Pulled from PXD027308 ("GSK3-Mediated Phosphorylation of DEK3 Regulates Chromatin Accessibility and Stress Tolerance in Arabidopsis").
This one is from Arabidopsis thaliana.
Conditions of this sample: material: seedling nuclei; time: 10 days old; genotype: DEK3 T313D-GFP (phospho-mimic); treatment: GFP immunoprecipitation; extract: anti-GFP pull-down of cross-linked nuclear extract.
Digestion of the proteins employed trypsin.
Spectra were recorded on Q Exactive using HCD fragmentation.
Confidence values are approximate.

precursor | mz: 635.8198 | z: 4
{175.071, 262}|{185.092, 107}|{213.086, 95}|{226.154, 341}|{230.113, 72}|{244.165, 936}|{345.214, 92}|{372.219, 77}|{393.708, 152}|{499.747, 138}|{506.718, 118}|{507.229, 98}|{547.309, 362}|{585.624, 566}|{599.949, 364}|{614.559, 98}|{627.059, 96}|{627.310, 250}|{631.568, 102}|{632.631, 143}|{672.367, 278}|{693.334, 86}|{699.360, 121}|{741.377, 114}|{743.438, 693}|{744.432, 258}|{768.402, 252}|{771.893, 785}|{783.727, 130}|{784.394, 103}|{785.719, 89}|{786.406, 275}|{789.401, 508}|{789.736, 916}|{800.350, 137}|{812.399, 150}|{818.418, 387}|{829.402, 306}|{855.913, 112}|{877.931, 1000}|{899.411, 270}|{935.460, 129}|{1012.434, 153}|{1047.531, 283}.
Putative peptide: SSGSKPKNPDGVQRDEDPVTTTPK 0.99
Elemental formula: C105H174N32O41 | Calculated mass: 2539.2514 Da | Share of listed intensity explained: 80% | Bond coverage: 12 of 23 | Neutral mass: 2539.250 Da | Order not fixed by the main ion series: G3-S4, P6-K7, G11-D17, P18-V19, P23-K24
Fragment ions:
m/z 244.17: y(2)
m/z 345.21: y(3)
m/z 547.31: y(5)
m/z 743.44: y(7)
m/z 372.22: y(7)^2+
m/z 771.89: y(14)^2+
m/z 829.40: y(15)^2+
m/z 877.93: y(16)^2+
m/z 585.62: y(16)^3+
m/z 1047.53: y(19)^2+
m/z 741.38: y(20)^3+
m/z 789.40: y(22)^3+
m/z 818.42: y(23)^3+
m/z 175.07: b(2)
m/z 672.37: b(7)
m/z 786.41: b(8)
m/z 393.71: b(8)^2+
m/z 499.75: b(10)^2+
m/z 899.41: b(17)^2+
m/z 599.95: b(17)^3+
m/z 226.15: y(2)-H2O
m/z 768.40: b(8)-H2O
m/z 631.57: prec-NH3^4+
m/z 185.09: internal PD-CO
m/z 213.09: internal PD
m/z 789.74: y(22)^3+ isotope